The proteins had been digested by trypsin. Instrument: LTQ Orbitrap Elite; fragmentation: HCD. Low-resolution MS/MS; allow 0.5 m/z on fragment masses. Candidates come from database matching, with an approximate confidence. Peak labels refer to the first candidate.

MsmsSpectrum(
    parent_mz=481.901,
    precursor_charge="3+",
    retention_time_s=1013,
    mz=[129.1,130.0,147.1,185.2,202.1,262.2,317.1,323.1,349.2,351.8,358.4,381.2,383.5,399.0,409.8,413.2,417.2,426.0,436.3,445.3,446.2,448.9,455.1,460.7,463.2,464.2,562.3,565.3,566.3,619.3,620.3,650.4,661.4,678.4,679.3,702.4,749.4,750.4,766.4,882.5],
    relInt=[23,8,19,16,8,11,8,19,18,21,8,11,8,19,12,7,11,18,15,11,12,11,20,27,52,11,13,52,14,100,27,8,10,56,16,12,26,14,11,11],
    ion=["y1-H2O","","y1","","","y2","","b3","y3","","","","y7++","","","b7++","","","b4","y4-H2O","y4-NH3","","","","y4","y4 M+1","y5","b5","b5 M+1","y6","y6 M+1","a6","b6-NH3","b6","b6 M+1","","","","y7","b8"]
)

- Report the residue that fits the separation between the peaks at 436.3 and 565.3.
  Observed 129.0, residue mass 129.0, matched to glutamate (E).

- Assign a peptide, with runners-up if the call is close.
  - NAHIELM[+15.9949]GVNSDK (99%)

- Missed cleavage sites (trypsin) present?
  There are none.

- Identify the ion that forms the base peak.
  Peak m/z 619.3 -> y6: the last 6 residues (GVNSDK), charge 1+.

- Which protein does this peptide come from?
  Uncharacterized protein (Ccel_0254, B8I561, Ruminiclostridium cellulolyticum), residues 241 to 253.